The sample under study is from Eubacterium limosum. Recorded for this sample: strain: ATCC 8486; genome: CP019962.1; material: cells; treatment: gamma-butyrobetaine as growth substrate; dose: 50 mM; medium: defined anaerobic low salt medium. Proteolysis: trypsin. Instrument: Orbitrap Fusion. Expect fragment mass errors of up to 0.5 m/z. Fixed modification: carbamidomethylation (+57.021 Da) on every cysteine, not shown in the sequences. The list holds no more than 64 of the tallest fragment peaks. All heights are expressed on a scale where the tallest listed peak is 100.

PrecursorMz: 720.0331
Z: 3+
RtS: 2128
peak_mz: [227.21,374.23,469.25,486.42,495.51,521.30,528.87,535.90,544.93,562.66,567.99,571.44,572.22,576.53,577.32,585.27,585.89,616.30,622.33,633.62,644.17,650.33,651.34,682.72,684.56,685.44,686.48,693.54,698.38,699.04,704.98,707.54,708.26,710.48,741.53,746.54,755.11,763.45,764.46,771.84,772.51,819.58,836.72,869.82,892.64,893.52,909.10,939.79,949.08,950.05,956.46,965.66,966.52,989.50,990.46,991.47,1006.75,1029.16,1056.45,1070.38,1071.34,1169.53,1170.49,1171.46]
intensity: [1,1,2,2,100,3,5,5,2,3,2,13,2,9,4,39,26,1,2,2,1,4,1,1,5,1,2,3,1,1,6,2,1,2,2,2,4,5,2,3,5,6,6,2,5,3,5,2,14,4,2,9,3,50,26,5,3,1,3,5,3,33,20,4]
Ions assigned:
495.51,y8(2+)
521.30,y4
576.53,b10-H2O(2+)
585.27,b10(2+)
650.33,y5
651.34,y5 iso1
755.11,b13(2+)
763.45,y6
764.46,y6 iso1
819.58,b14(2+)
909.10,y15(2+)
965.66,y16(2+)
989.50,y8
990.46,y8 iso1
1006.75,b17(2+)
1070.38,b9
1071.34,b9 iso1
1169.53,b10
1170.49,b10 iso1
Top hit: DIITNHFDNVPELEFNLK, probability 0.99
Mods: none | Precursor mass error: +1.5 ppm | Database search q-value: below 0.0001 | Neutral mass: 2157.077 Da